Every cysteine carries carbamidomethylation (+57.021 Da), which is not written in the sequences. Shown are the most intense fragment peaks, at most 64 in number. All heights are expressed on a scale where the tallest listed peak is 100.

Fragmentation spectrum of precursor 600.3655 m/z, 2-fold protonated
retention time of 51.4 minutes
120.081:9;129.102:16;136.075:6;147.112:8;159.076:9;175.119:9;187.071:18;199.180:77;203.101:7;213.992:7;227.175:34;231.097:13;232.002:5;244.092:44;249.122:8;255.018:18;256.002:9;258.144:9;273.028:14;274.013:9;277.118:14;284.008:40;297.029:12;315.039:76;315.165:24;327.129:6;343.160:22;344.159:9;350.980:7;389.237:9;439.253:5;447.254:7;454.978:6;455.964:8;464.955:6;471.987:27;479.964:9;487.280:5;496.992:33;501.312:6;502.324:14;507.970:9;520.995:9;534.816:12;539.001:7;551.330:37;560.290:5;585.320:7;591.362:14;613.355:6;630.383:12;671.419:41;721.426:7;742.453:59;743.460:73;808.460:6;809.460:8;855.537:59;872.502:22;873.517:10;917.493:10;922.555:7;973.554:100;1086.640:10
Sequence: LLTELQLLEK 0.99
PTMs: none
Theoretical neutral mass: 1198.7173 Da
Error: -0.7 ppm
Matched intensity: 35%
Peaks accounted for: y1-H2O 129.102, y1 147.112, a2 199.180, b2 227.175, y2-H2O 258.144, y3 389.237, b4-H2O 439.253, y8^2 487.280, y4 502.324, y9-H2O^2 534.816, p-H2O^2 591.362, y5-NH3 613.355, y5 630.383, y6 743.460, y7 872.502, y8 973.554, y9 1086.640

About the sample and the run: The sample is from Homo sapiens. Tandem mass spectra were obtained by HCD.